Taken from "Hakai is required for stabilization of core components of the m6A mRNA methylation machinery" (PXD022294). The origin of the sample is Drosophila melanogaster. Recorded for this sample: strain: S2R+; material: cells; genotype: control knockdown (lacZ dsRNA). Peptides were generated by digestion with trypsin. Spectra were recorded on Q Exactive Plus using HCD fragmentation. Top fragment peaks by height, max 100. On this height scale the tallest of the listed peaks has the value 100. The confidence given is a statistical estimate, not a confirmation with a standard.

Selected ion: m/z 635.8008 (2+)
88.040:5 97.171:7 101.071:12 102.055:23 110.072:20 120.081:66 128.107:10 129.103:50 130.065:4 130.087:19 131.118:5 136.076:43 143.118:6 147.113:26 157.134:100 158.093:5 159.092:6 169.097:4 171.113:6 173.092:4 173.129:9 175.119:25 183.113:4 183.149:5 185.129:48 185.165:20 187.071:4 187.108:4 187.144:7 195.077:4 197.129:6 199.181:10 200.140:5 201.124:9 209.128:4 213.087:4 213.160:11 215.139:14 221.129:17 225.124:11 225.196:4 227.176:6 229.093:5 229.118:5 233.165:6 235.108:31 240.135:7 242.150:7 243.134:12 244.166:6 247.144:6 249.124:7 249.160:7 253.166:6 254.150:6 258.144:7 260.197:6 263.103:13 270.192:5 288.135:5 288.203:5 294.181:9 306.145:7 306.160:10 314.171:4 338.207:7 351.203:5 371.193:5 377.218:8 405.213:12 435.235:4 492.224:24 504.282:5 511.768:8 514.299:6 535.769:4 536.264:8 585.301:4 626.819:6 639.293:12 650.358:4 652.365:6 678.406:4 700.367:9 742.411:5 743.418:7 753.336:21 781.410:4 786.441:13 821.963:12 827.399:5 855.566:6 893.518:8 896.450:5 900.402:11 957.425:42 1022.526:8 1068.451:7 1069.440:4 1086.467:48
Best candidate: AIEGFNFGEMR - 99%
Mods: none | Calculated monoisotopic mass: 1269.5812 Da | Mass error: +4.6 ppm | Bonds covered: 8 of 10 | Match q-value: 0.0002 | Measured neutral mass: 1269.587 Da
Explained peaks: a2 at 157.134; Imm-F at 120.081; y9 at 1086.467; b2 at 185.129; y8 at 957.425; y1 at 175.119; y4 at 492.224; Imm-E at 102.055; y6 at 753.336; y5 at 639.293; y7 at 900.402; y2 at 306.160; y9-H2O at 1068.451; b4 at 371.193; y1-NH3 at 158.093; b3 at 314.171; y9-NH3 at 1069.440